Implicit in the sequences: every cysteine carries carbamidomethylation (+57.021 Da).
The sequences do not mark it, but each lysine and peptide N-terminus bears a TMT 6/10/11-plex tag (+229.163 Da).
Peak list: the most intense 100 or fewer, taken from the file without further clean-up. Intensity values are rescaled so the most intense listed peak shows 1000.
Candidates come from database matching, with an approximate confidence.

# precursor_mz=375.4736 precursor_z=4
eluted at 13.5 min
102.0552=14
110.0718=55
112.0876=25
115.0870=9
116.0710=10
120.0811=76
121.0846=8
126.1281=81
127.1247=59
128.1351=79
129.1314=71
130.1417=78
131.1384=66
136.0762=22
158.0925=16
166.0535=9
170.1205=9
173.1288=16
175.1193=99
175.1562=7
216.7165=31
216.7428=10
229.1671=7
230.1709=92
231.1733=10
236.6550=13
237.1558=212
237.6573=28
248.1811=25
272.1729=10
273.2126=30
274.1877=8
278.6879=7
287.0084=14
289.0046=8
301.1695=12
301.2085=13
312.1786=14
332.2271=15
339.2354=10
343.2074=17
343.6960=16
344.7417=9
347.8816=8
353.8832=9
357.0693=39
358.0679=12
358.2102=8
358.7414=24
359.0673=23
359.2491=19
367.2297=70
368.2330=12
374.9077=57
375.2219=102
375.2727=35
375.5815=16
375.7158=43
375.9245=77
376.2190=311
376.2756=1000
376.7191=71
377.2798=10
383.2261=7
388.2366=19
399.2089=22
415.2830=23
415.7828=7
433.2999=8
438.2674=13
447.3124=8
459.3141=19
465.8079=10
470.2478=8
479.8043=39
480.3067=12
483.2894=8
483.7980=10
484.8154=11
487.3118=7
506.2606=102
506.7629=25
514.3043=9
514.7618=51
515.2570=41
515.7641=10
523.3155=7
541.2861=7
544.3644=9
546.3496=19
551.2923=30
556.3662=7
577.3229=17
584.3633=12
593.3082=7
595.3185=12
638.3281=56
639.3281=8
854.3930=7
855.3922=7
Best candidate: KELEAASHR [secure]
Modifications: only the fixed ones; Elemental formula: C59[13C]8H113N17[15N]2O19; Explained intensity: 22%; From protein: Double zinc ribbon and ankyrin repeat-containing protein 1 (Dzank1, D4A039); Taxon: Rattus norvegicus; Stretches of unproven order: K1-E2
Assignments: 175.1193 is y_1, 312.1786 is y_2, 399.2089 is y_3, 470.2478 is y_4, 541.2861 is y_5, 358.7414 is b_2^2, 415.2830 is b_3^2, 479.8043 is b_4^2, 158.0925 is y_1-NH3, 102.0552 is E immonium, 110.0718 is H immonium, 112.0876 is R-NH3 immonium, 230.1709 is cleaved tag, 126.1281 is reporter ion, 127.1247 is reporter ion, 128.1351 is reporter ion, 129.1314 is reporter ion, 130.1417 is reporter ion, 131.1384 is reporter ion, 231.1733 is cleaved tag iso1, 415.7828 is b_3^2 iso1, 480.3067 is b_4^2 iso1

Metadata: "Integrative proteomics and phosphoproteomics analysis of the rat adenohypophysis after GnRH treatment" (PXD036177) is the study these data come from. Sample origin: Rattus norvegicus. Recorded for this sample: material: adenohypophysis; multiplexed conditions: negative control and GnRH (gonadorelin) treated. Cleavage enzyme: trypsin. Fragmentation was carried out by HCD, with Q Exactive HF as the instrument.